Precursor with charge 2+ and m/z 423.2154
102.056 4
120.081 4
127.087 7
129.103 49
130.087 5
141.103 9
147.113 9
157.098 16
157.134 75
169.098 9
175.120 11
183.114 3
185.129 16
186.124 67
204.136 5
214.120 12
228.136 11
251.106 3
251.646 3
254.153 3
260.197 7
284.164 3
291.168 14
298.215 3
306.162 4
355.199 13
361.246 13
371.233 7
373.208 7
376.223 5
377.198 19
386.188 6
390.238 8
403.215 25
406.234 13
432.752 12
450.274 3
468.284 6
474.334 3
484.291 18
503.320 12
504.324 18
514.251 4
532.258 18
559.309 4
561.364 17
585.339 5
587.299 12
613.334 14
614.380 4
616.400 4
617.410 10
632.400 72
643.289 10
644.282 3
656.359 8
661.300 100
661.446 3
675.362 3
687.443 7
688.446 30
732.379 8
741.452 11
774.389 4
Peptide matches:
#1 AIM(ox)EHTK | 0.80
#2 another sequence or form | 0.20
Measured neutral mass: 844.416 Da
Explained peaks: 661.30 -> y5, 157.13 -> a2, 129.10 -> y1-H2O, 185.13 -> b2, 643.29 -> y5-H2O, 147.11 -> y1, 130.09 -> y1-NH3, 102.06 -> E immonium, 774.39 -> y6, 644.28 -> y5-NH3
Looks chimeric with: GVAIIVSGK, 2+, precursor 422.27. Ions: 157.10 -> b2, 204.14 -> y2, 228.14 -> b3, 291.17 -> y3, 390.24 -> y4, 503.32 -> y5, 616.40 -> y6, 687.44 -> y7

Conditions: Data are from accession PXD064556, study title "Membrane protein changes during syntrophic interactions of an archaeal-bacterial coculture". The study's record names Nitratidesulfovibrio vulgaris str. Hildenborough and Methanococcus maripaludis S2. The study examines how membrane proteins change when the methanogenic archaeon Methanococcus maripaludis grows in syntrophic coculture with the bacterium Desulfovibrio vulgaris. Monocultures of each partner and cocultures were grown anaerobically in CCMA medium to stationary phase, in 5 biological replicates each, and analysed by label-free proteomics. Conditions of this sample: material: whole cells; medium: CCMA medium, anaerobic, 37 °C; time: stationary phase. Digestion: trypsin. Fragmentation was carried out by HCD, with Orbitrap Exploris 480 as the instrument.